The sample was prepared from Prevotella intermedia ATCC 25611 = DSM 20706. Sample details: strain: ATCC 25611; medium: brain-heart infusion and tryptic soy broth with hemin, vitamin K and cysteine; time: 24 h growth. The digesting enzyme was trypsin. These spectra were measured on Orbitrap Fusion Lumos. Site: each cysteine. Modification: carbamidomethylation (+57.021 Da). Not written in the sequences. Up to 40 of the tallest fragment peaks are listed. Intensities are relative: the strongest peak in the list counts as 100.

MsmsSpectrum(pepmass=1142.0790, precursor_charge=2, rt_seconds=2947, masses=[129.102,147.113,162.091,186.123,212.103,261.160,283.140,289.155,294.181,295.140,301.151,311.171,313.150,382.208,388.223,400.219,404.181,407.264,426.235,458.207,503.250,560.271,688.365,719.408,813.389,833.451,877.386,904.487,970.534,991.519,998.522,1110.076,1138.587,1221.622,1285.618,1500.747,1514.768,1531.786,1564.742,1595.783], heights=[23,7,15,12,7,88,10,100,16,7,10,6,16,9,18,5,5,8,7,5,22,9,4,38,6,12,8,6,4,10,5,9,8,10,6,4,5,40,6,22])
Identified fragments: 147.113 = y1+; 294.181 = y2+; 407.264 = y3+; 719.408 = y6+; 833.451 = y7+; 904.487 = y8+; 991.519 = y9+; 1138.587 = y10+; 1285.618 = y11+; 1595.783 = y14+; 289.155 = b2+; 388.223 = b3+; 503.250 = b4+; 560.271 = b5+; 688.365 = b6+; 998.522 = b9+; 1564.742 = b14+; 129.102 = y1-H2O+; 1221.622 = y11-CH4SO+; 1531.786 = y14-CH4SO+; 1500.747 = b14-CH4SO+; 261.160 = a2+; 970.534 = a9+; 1110.076 = parent-CH4SO++; 186.123 = GK internal; 212.103 = PN internal; 283.140 = ANP internal; 295.140 = PSQ-H2O internal; 301.151 = DGK internal; 311.171 = PNV internal; 313.150 = PSQ internal; 400.219 = VDGK internal; 426.235 = PSQI internal; 458.207 = PNVM[Oxidation] internal
Possible sequences:
1. [Delta:H(2)C(2)]-VYVDGKPNVM[Oxidation]FSANPSQIFK (85%)
Matched intensity: 92%; Backbone bonds with an ion: 14 of 19; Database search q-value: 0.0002; Neutral mass: 2282.143 Da; Order not shown by the fragments: V1-Y2, P7-V9, P15-Q17